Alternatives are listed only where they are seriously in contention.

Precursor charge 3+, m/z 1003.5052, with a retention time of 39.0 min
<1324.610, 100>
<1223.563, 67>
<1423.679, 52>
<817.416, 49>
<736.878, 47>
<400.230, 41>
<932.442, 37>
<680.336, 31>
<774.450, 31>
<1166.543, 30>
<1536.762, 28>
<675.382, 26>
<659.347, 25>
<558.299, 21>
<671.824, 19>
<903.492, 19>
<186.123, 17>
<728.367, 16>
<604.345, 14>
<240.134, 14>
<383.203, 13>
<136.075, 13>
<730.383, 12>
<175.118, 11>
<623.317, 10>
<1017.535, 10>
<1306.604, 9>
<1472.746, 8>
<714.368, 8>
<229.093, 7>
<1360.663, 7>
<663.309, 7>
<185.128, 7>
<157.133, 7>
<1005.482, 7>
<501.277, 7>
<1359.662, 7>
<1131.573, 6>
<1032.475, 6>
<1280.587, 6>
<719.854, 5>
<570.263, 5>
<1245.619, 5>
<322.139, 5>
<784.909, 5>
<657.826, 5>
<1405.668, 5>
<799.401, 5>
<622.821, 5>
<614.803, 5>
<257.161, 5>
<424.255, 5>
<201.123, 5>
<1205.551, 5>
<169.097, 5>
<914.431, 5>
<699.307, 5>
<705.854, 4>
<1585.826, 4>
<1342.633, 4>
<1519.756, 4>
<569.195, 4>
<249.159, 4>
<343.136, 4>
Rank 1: ALAK(cam)YAVENNNNLLVTGYADSATGTPQR, fair
Annotation: y13 = 1324.610, y12 = 1223.563, y14 = 1423.679, y8 = 817.416, b13^2+ = 736.878, y3 = 400.230, y9 = 932.442, b12^2+ = 680.336, b7 = 774.450, y11 = 1166.543, y15 = 1536.762, b6 = 675.382, y6 = 659.347, y5 = 558.299, b12-NH3^2+ = 671.824, b8 = 903.492, b13-NH3^2+ = 728.367, b5 = 604.345, y3-NH3 = 383.203, imm(Y) = 136.075, y7 = 730.383, y1 = 175.118, b11^2+ = 623.317, b9 = 1017.535, y13-H2O = 1306.604, b13 = 1472.746, int(NN) = 229.093, b12 iso1 = 1360.663, b2 = 185.128, a2 = 157.133, y4 = 501.277, b12 = 1359.662, b10 = 1131.573, b11 = 1245.619, int(TGY) = 322.139, b14-NH3^2+ = 784.909, y14-H2O = 1405.668, y8-H2O = 799.401, b11-NH3^2+ = 614.803, int(AK(cam)) = 257.161, b4-NH3 = 424.255, int(VT) = 201.123, y12-H2O = 1205.551, y9-H2O = 914.431, b14 = 1585.826, b12-NH3 = 1342.633, int(NNN) = 343.136

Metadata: This one is from Prevotella intermedia ATCC 25611 = DSM 20706. The sample: strain: ATCC 25611. Proteins were subjected to digestion with trypsin. The peptides were measured on Orbitrap Fusion Lumos.